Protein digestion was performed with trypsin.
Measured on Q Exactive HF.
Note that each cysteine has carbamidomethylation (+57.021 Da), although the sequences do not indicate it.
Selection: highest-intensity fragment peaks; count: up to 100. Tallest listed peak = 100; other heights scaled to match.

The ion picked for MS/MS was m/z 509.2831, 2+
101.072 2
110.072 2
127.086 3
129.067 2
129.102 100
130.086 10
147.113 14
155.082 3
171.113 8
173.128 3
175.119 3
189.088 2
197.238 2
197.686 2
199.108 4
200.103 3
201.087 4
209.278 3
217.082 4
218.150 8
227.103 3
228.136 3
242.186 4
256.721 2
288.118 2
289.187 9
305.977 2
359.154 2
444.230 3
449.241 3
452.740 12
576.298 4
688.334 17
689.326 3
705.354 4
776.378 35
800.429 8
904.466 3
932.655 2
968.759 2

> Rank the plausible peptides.
IKAESAEAAK
Estimated confidence: secure

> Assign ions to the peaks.
y1-H2O = 129.102, y1-NH3 = 130.086, y1 = 147.113, y2 = 218.150, b2 = 242.186, int(AES) = 288.118, y3 = 289.187, int(AESA) = 359.154, y9-NH3++ = 444.230, y9++ = 452.740, y6 = 576.298, y8 = 776.378, y9 = 904.466

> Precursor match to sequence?
From the calculated m/z, 509.2824, an error of +1.4 ppm follows.

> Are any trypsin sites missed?
The peptide has 1, after K2.